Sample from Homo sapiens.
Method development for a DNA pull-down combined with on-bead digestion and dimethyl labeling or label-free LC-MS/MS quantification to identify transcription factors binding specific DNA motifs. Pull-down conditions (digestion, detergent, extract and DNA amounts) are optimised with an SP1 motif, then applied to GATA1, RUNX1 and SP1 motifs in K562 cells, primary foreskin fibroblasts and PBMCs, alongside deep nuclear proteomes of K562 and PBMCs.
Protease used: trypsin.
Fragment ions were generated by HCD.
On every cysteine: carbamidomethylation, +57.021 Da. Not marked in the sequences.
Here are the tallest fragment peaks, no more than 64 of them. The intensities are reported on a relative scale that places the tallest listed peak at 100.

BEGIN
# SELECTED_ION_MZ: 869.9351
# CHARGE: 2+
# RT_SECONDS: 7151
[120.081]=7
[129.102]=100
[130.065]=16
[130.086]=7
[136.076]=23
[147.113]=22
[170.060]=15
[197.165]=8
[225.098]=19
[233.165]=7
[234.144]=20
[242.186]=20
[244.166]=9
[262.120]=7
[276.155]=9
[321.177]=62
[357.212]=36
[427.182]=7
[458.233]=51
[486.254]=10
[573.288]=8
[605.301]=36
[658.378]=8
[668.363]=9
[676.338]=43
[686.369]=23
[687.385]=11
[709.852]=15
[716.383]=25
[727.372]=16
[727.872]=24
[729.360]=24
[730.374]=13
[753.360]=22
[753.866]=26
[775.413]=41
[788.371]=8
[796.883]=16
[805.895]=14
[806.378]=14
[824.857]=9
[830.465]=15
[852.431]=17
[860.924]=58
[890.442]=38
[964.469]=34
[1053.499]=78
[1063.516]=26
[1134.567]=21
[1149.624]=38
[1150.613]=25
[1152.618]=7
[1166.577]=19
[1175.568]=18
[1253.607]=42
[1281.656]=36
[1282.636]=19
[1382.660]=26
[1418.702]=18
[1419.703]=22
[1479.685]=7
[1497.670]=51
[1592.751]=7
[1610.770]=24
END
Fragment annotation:
120.081 immonium F
129.102 y1-H2O
130.086 y1-NH3
136.076 immonium Y
147.113 y1
225.098 int HS
234.144 y2
242.186 b2
321.177 y3
357.212 b3
458.233 y4
486.254 b4
573.288 b5
605.301 y5
658.378 a6
668.363 b6-H2O
676.338 y6
686.369 b6
709.852 b12++
753.360 b13++
753.866 b13++ isotope
775.413 y7
788.371 b14-NH3++
796.883 b14++
805.895 y14++
860.924 parent-H2O++
890.442 y8
964.469 b8
1053.499 y9
1063.516 b9
1134.567 b10
1166.577 y10
1253.607 y11
1281.656 b11
1382.660 y12
1418.702 b12
1419.703 b12 isotope
1479.685 y13-H2O
1497.670 y13
1592.751 b14
1610.770 y14
Proposed sequence: KLDESIYDVAFHSSK (0.99)
Modified residues: none | Error: -1.0 ppm | Share of listed intensity explained: 77% | Cleavages seen: 14 of 14 | Protein: Striatin-3 (STRN3, Q13033) | Taxon: Homo sapiens | Order taken from the database: none